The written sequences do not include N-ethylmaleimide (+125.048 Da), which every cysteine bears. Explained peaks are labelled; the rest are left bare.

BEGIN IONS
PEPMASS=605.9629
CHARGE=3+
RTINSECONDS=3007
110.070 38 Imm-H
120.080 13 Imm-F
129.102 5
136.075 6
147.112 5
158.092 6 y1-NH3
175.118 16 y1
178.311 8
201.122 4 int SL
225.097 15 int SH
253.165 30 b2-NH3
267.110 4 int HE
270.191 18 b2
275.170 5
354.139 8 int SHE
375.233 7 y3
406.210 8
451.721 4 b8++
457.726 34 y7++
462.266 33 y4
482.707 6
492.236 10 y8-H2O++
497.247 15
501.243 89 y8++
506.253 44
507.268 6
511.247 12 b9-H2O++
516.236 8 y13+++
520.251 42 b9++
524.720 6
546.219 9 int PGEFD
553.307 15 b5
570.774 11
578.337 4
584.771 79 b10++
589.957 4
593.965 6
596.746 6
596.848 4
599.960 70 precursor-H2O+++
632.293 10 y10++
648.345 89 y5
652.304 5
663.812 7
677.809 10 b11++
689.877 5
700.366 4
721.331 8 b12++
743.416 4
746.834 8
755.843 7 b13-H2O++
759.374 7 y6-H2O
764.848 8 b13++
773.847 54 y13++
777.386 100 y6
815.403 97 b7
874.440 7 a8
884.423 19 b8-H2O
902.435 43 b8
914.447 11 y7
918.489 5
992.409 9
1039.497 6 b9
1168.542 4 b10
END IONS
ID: LRPGEFDSHEWSSLR [near certain]
Molecular formula: C80H118N24O25; Error: -1.7 ppm; Explained intensity: 84%; Backbone bonds with an ion: 10 of 14; Termini: one end was not made by the enzyme

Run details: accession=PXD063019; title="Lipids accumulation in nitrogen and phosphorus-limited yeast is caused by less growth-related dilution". Species in the dataset: Yarrowia lipolytica and Rhodotorula toruloides. Conditions of this sample: strain: IFO0880; material: cells; method: label-free data-dependent acquisition, Orbitrap Fusion Lumos. The proteins underwent trypsin digestion. Fragmented using HCD.